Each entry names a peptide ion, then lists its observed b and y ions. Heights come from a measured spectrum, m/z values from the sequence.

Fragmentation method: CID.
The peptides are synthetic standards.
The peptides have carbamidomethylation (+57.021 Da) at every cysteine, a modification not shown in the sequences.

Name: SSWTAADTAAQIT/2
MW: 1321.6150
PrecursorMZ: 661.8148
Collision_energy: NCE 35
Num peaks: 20
233.150 7 y2
361.151 13 b3
361.208 13 y3
432.245 13 y4
462.198 6 b4
503.282 10 y5
533.235 14 b5
604.273 88 b6
604.330 88 y6
719.299 100 b7
719.357 100 y7
790.394 24 y8
820.347 12 b8
861.431 9 y9
891.384 20 b9
962.421 34 b10
962.479 34 y10
1090.480 45 b11
1148.558 1 y11
1203.564 10 b12

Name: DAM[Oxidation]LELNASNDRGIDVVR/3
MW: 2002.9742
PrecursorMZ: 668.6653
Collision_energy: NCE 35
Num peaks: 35
187.071 1 b2
187.132 1 y3 2+
274.187 1 y2
301.187 1 y5 2+
334.107 20 b3
373.256 4 y3
407.748 4 y7 2+
447.191 11 b4
465.262 6 y8 2+
488.283 4 y4
522.283 14 y9 2+
565.799 19 y10 2+
576.233 21 b5
601.318 20 y11 2+
601.367 20 y5
658.339 45 y12 2+
658.388 45 y6
673.804 1 b12 2+
689.317 9 b6
702.315 3 b13 2+
714.881 73 y13 2+
758.857 6 b14 2+
779.403 64 y14 2+
803.360 4 b7
816.370 1 b15 2+
835.945 100 y15 2+
865.904 1 b16 2+
874.398 6 b8
909.462 8 y16 2+
915.439 13 b17 2+
929.516 2 y8
961.430 3 b9
1075.472 2 b10
1190.499 1 b11
1315.671 1 y12

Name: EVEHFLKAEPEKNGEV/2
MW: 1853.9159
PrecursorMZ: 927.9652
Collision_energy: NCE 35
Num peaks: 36
358.161 1 b3
418.193 1 y4
451.217 1 y8 2+
495.220 7 b4
542.277 1 b9 2+
546.288 15 y5
590.803 1 b10 2+
607.325 1 y11 2+
642.288 25 b5
655.325 24 b11 2+
675.331 2 y6
680.859 1 y12 2+
719.372 10 b12 2+
749.388 40 y13 2+
755.372 51 b6
772.384 100 y7
776.394 13 b13 2+
804.904 21 b14 2+
813.910 15 y14 2+
863.444 12 y15 2+
869.426 98 b15 2+
883.467 30 b7
901.426 22 y8
954.504 9 b8
972.463 28 y9
1083.547 82 b9
1100.558 30 y10
1180.600 2 b10
1213.642 30 y11
1309.642 13 b11
1360.711 18 y12
1437.737 12 b12
1497.770 3 y13
1551.780 1 b13
1608.802 1 b14
1626.812 1 y14

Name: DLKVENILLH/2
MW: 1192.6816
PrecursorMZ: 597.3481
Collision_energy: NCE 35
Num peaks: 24
229.118 5 b2
269.161 13 y2
293.166 1 b5 2+
305.190 1 y5 2+
350.187 1 b6 2+
357.213 6 b3
382.245 10 y3
419.245 2 y7 2+
456.282 20 b4
463.271 2 b8 2+
483.293 43 y8 2+
495.329 8 y4
519.813 6 b9 2+
539.835 100 y9 2+
585.324 22 b5
609.372 9 y5
699.367 7 b6
738.414 31 y6
812.451 11 b7
837.483 52 y7
925.535 12 b8
965.578 8 y8
1038.619 27 b9
1078.662 1 y9

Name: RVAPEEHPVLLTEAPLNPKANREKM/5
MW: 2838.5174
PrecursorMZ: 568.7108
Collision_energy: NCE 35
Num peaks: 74
204.102 1 y3 2+
212.637 1 b4 2+
226.451 1 y5 3+
250.131 1 y6 3+
256.177 1 b2
277.158 1 b5 2+
278.153 1 y2
282.152 1 y4 2+
306.159 1 b8 3+
325.180 2 y8 3+
327.214 1 b3
339.174 1 y5 2+
339.182 1 b9 3+
374.692 1 y6 2+
400.889 1 y10 3+
407.196 1 y3
410.209 5 b7 2+
414.572 1 b11 3+
424.267 1 b4
433.240 75 y11 3+
438.740 2 y7 2+
448.254 9 b12 3+
458.735 1 b8 2+
487.266 6 y8 2+
491.268 3 b13 3+
499.933 2 y13 3+
508.270 17 b9 2+
514.947 5 b14 3+
533.615 6 y14 3+
544.287 8 y9 2+
547.298 1 b15 3+
553.309 7 b5
564.812 1 b10 2+
584.993 1 b16 3+
600.830 9 y10 2+
621.354 40 b11 2+
642.028 1 y17 3+
649.356 100 y11 2+
655.358 1 b18 3+
671.878 15 b12 2+
674.379 7 y18 3+
677.340 1 y5
682.352 3 b6
684.874 59 y12 2+
698.057 1 b19 3+
720.065 1 y19 3+
736.399 77 b13 2+
748.377 1 y6
749.396 45 y13 2+
763.079 12 y20 3+
771.917 29 b14 2+
799.920 20 y14 2+
806.093 1 y21 3+
811.784 1 b22 3+
819.411 5 b7
820.444 3 b15 2+
838.444 1 y22 3+
854.798 1 b23 3+
856.462 1 y15 2+
876.472 1 y7
876.986 1 b16 2+
895.146 1 y24 3+
897.496 1 b24 3+
913.004 1 y16 2+
916.464 1 b8
962.538 1 y17 2+
973.525 1 y8
1015.532 1 b9
1087.568 1 y9
1128.616 1 b10
1139.121 1 b21 2+
1217.172 1 b22 2+
1241.700 1 b11
1368.742 1 y12

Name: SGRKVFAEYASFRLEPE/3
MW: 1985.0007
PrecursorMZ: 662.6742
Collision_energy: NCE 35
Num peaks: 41
215.132 1 b4 2+
245.113 10 y2
301.162 1 b3
322.174 1 y5 2+
338.200 1 b6 2+
373.719 1 b7 2+
374.156 1 y3
429.257 1 b4
438.240 2 b8 2+
439.224 1 y7 2+
474.743 1 y8 2+
487.240 1 y4
519.772 3 b9 2+
528.325 1 b5
555.291 4 b10 2+
556.275 3 y9 2+
598.807 2 b11 2+
620.796 1 y10 2+
643.341 1 y5
672.341 1 b12 2+
675.394 1 b6
746.431 1 b7
750.391 3 b13 2+
779.383 1 y13 2+
790.409 3 y6
806.933 6 b14 2+
843.430 1 y14 2+
871.455 100 b15 2+
875.473 2 b8
877.441 8 y7
919.981 1 b16 2+
921.481 1 y15 2+
948.479 5 y8
1038.537 1 b9
1109.574 1 b10
1111.542 2 y9
1196.606 1 b11
1240.584 1 y10
1311.622 1 y11
1343.674 1 b12
1458.690 1 y12

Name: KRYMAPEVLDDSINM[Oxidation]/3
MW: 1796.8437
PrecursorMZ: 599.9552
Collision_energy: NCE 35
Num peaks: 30
280.096 16 y2
285.203 1 b2
290.157 1 b4 2+
325.676 1 b5 2+
374.202 1 b6 2+
393.180 2 y3
438.723 2 b7 2+
448.267 1 b3
480.212 1 y4
488.258 7 b8 2+
544.800 12 b9 2+
579.307 6 b4
595.239 1 y5
602.313 1 b10 2+
650.344 2 b5
659.827 4 b11 2+
703.343 15 b12 2+
710.266 2 y6
759.885 100 b13 2+
816.906 72 b14 2+
823.350 1 y7
835.382 2 y14 2+
876.440 1 b7
922.419 3 y8
975.508 1 b8
1051.461 1 y9
1088.592 1 b9
1148.514 1 y10
1203.619 1 b10
1318.646 1 b11

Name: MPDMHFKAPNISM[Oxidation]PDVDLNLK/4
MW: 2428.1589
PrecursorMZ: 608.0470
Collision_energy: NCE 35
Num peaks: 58
187.624 1 y3 2+
229.101 1 b2
244.166 1 y4 2+
260.197 1 y2
296.468 1 b7 3+
301.679 1 y5 2+
320.147 1 b8 3+
344.127 1 b3
351.213 3 y6 2+
352.498 1 b9 3+
374.240 2 y3
380.151 1 b6 2+
390.513 1 b10 3+
408.727 1 y7 2+
428.207 2 b11 3+
444.199 4 b7 2+
457.218 100 b12 3+
457.253 100 y8 2+
475.168 3 b4
479.717 4 b8 2+
487.324 11 y4
530.771 8 y9 2+
538.581 3 b14 3+
557.631 1 y15 3+
574.287 4 y10 2+
576.923 35 b15 3+
585.265 5 b10 2+
602.351 25 y5
612.227 1 b5
641.807 7 b11 2+
648.288 5 b17 3+
652.340 1 y17 3+
685.323 25 b12 2+
696.020 2 y18 3+
701.419 33 y6
734.362 4 y19 3+
736.377 3 y13 2+
758.841 96 b13 2+
759.295 96 b6
761.692 5 b20 3+
766.713 10 y20 3+
771.895 1 y14 2+
807.367 3 b14 2+
816.446 4 y7
835.943 1 y15 2+
887.390 4 b7
909.477 1 y16 2+
913.499 75 y8
914.415 40 b16 2+
958.427 1 b8
971.928 2 b17 2+
1043.527 1 y18 2+
1055.480 1 b9
1060.534 1 y9
1085.492 1 b19 2+
1147.566 1 y10
1149.567 1 y20 2+
1282.607 1 b11